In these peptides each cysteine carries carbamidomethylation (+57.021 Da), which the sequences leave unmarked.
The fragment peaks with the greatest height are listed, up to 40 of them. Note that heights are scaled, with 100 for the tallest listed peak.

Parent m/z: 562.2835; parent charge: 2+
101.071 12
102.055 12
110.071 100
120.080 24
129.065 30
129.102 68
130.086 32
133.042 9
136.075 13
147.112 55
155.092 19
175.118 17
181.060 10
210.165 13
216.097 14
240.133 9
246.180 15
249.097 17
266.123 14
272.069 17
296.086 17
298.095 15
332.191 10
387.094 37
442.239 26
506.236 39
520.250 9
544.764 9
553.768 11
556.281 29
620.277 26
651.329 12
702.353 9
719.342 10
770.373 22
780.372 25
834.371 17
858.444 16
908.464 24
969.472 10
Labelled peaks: 129.102 [y1-H2O]; 147.112 [y1]; 130.086 [y1-NH3]; 780.372 [y6]; 120.080 [imm(F)]; 908.464 [y7]; 246.180 [y2]; 216.097 [b2]; 651.329 [y5]; 102.055 [imm(E)]; 553.768 [p-NH3++]
Sequence: TNKEEEFVK
How sure: 0.99
Mods: none; Formula: C49H78N12O18; Monoisotopic mass: 1122.5557 Da; Share of listed intensity explained: 34%; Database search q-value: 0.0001; Protein: Glyoxalase 3-like (LOC116288450, A0A6P8HEU5); Position in protein: 164-172; Neutral mass: 1122.552 Da; Cleavage: one end was not made by the enzyme; Stretches of unproven order: T1-N2, E5-F7

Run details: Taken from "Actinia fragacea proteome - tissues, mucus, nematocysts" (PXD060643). Taxon: Actinia fragacea. The sample: extract: SDT buffer protein extract, trypsin digest. Digested with trypsin. How were the spectra acquired? On Q Exactive HF, using HCD.